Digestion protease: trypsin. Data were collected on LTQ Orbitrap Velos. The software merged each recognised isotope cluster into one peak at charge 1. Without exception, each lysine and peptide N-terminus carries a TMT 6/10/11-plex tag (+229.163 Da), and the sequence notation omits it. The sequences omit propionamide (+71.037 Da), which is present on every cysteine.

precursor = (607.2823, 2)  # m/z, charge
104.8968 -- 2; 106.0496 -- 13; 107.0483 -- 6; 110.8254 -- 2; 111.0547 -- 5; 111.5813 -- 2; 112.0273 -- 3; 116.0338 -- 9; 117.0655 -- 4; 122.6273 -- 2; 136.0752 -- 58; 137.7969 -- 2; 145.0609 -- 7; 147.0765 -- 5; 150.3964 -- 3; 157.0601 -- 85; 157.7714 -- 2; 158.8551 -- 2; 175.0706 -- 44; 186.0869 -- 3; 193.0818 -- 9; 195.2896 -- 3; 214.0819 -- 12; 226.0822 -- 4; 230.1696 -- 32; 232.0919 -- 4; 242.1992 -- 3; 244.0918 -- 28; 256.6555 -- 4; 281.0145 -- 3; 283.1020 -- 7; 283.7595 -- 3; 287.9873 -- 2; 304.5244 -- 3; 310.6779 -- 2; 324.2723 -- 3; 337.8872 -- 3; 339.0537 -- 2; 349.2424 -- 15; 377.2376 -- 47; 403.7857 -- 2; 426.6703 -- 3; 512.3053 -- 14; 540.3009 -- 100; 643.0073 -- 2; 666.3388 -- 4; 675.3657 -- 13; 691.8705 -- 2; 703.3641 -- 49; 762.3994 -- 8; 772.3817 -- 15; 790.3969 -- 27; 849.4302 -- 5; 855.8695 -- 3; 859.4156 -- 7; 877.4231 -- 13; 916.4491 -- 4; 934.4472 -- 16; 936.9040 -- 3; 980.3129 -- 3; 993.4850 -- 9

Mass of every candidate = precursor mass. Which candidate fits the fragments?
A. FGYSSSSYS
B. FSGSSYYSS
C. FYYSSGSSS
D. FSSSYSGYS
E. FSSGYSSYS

Chosen: C (FYYSSGSSS). Matching the b and y ions to the spectrum gives 2 for A, 3 for B, 8 for C, 2 for D and 2 for E.

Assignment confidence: secure
Labelled peaks: 540.3009: b2; 136.0752: imm(Y); 703.3641: b3; 377.2376: b1; 175.0706: y2-H2O; 230.1696: intact tag; 790.3969: b4; 934.4472: b6; 349.2424: a1; 772.3817: b4-H2O; 512.3053: a2; 106.0496: y1; 675.3657: a3; 877.4231: b5; 214.0819: internal-SSG-H2O; 193.0818: y2; 762.3994: a4; 859.4156: b5-H2O; 145.0609: internal-SG; 849.4302: a5; 232.0919: internal-SSG; 117.0655: internal-SG-CO